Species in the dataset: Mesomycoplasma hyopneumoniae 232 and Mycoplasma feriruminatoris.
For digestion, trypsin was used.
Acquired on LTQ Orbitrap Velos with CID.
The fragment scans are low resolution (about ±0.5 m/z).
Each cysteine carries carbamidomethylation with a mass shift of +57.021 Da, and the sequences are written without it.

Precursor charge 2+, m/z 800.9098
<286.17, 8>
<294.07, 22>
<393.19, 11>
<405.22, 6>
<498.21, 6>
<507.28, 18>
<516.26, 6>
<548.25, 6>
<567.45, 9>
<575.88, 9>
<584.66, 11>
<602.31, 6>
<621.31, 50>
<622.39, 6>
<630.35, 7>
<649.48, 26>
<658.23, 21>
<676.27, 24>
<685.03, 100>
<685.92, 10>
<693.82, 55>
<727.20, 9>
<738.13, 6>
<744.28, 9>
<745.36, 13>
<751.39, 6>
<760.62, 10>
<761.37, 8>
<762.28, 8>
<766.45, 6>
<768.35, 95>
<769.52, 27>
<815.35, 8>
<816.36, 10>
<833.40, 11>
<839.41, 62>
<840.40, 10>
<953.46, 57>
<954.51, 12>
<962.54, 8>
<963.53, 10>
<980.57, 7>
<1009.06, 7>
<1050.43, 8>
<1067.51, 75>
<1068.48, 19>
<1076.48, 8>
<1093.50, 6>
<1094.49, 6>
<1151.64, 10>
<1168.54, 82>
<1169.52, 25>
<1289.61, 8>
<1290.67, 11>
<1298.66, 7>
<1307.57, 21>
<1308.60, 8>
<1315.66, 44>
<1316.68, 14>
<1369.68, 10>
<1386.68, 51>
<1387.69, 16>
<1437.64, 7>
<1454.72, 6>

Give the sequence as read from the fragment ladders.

The precursor's neutral mass is 1599.805 Da, given m/z 800.9098 and charge 2+.

Start at 19.018 (water plus a proton) and follow the y series from the C-terminus:
y2 294.07: +275.05 = a gap that may be C(+57.02) + D, or F + K/Q, or K/Q + M(+15.99) (this step gives no order)
y3 393.19: +99.12 = V
y4 507.28: +114.09 = N
y5 621.31: +114.03 = N
y6 768.35: +147.04 = F
y7 839.41: +71.06 = A
y8 953.46: +114.05 = N
y9 1067.51: +114.05 = N
y10 1168.54: +101.03 = T
y11 1315.66: +147.12 = F
y12 1386.68: +71.02 = A
From the final y ion to the whole peptide (MH+): 214.13 = a gap that may be D + V, or L/I + T (this step gives no order)

The b series goes from the N-terminus, and its starting value is a proton (1.007):
b? 286.17: +285.16 = a gap that may be E + R, or V + W (this step gives no order)
b? 833.40: +547.23 = an unassigned stretch
b? 980.57: +147.17 = F
b? 1094.49: +113.92 = N
b? 1307.57: +213.08 = a gap that may be G + R, or N + V (this step gives no order)
b? 1454.72: +147.15 = F
Interval from the last b ion to the full peptide (MH+ less H2O): 128.08 = K/Q

These singly charged ions give only part of the sequence: {214.13}AFTNNAFNNVF(K/Q).

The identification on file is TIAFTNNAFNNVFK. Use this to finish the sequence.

TI accounts for the 214.13 gap (calc. 214.132).
Its calculated mass is 1599.805 Da, and the precursor gives 1599.805.

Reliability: 99%
Peak assignments:
| m/z | ion |
|---|---|
| 294.07 | y2 |
| 393.19 | y3 |
| 507.28 | y4 |
| 621.31 | y5 |
| 768.35 | y6 |
| 839.41 | y7 |
| 953.46 | y8 |
| 1067.51 | y9 |
| 1168.54 | y10 |
| 1315.66 | y11 |
| 658.23 | y11++ |
| 1386.68 | y12 |
| 693.82 | y12++ |
| 286.17 | b3 |
| 833.40 | b8 |
| 980.57 | b9 |
| 1094.49 | b10 |
| 1307.57 | b12 |
| 1454.72 | b13 |
| 751.39 | y6-NH3 |
| 1050.43 | y9-NH3 |
| 575.88 | y10-H2O++ |
| 1298.66 | y11-NH3 |
| 649.48 | y11-H2O++ |
| 1369.68 | y12-NH3 |
| 685.03 | y12-H2O++ |
| 516.26 | b5-H2O |
| 630.35 | b6-H2O |
| 744.28 | b7-H2O |
| 745.36 | b7-NH3 |
| 815.35 | b8-H2O |
| 816.36 | b8-NH3 |
| 962.54 | b9-H2O |
| 963.53 | b9-NH3 |
| 1076.48 | b10-H2O |
| 1289.61 | b12-H2O |
| 1290.67 | b12-NH3 |
| 1437.64 | b13-NH3 |
| 405.22 | a4 |
| 622.39 | y5 isotope |
| 769.52 | y6 isotope |
| 840.40 | y7 isotope |
| 954.51 | y8 isotope |
| 1068.48 | y9 isotope |
| 1169.52 | y10 isotope |
| 1308.60 | b12 isotope |
| 1316.68 | y11 isotope |
| 1387.69 | y12 isotope |